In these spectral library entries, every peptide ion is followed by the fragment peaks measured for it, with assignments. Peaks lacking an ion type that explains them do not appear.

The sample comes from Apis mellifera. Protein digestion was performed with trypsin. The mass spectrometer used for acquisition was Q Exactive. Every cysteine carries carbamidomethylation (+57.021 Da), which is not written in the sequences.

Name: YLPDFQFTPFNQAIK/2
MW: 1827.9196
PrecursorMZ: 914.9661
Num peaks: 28
120.08 17 immonium F
129.10 9 y1-H2O
136.08 36 immonium Y
147.11 11 y1
185.09 12 int PD-CO
213.09 49 int PD
249.16 30 a2
276.13 16 int FQ
277.15 9 b2
314.14 4 int NQA
359.17 10 int PFN
360.15 29 int PDF
377.18 15 int QFT
460.22 10 int TPFN
487.23 8 int PFNQ
488.21 31 int PDFQ
558.27 12 int PFNQA
573.33 5 y5
635.28 7 int PDFQF
671.35 5 int PFNQAI
736.33 5 int PDFQFT
817.46 100 y7
918.51 34 y8
1065.57 53 y9
1176.59 16 y10-NH3
1193.61 5 y10
1340.70 7 y11
1552.76 6 y13
P(correct): 99%

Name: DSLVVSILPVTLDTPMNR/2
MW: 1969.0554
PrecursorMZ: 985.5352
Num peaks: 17
175.12 5 y1
201.12 4 int SL
298.14 19 b3-H2O
316.15 23 b3
415.22 21 b4
500.23 2 y4-NH3
517.25 11 y4
583.31 10 b6-H2O
618.30 38 y5
696.38 6 b7-H2O
733.33 5 y6
947.46 5 y8
1143.58 100 y10
1239.65 2 y11-NH3
1256.66 48 y11
1369.74 3 y12
1456.78 29 y13
P(correct): 99%